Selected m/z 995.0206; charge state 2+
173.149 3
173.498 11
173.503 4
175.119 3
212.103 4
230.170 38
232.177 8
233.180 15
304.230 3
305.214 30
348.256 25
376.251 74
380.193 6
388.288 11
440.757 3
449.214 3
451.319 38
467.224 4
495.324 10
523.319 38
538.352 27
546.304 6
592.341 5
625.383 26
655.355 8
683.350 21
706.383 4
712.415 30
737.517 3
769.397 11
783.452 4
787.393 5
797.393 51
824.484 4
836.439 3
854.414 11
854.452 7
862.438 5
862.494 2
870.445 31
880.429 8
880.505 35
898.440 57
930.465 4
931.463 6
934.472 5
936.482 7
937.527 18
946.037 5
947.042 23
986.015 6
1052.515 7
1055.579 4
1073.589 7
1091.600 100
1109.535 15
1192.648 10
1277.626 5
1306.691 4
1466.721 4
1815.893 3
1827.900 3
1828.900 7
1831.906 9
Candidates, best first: {"[TMTpro]-AFC[Carbamidomethyl]NTPGGPASSSK[TMTpro]": "99%"}
Mods: a TMTpro tag on the N-terminus, carbamidomethylation on C3 and a TMTpro tag on K14 | Chemical formula: C73[13C]14H139N19[15N]4O27S | Calculated monoisotopic mass: 1988.0283 Da | Precursor mass error: -0.8 ppm | Explained intensity: 77% | Bonds covered: 12 of 13 | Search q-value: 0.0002 | Source protein: Oxysterol-binding protein (Osbp2, D3ZHG4) | Protein's organism: Rattus norvegicus | Observed mass: 1988.027 Da
Peak identities: 451.319 y1, 538.352 y2, 625.383 y3, 712.415 y4, 783.452 y5, 880.505 y6, 937.527 y7, 1091.600 y9, 546.304 y9++, 1192.648 y10, 1306.691 y11, 1466.721 y12, 376.251 b1, 523.319 b2, 683.350 b3, 797.393 b4, 898.440 b5, 1052.515 b7, 1109.535 b8, 1277.626 b10, 862.494 y6-H2O, 1073.589 y9-H2O, 880.429 b5-H2O, 348.256 a1, 495.324 a2, 655.355 a3, 769.397 a4, 870.445 a5, 986.015 p-H2O++, 212.103 PGG internal, 380.193 PGGPA internal, 467.224 PGGPAS internal, 305.214 cleaved tag

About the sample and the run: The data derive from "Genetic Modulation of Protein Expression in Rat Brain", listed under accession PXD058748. The biological material was derived from Rattus norvegicus. Recorded for this sample: material: whole brain. Digestion of the proteins employed trypsin. Run on Orbitrap Fusion, fragmented with HCD.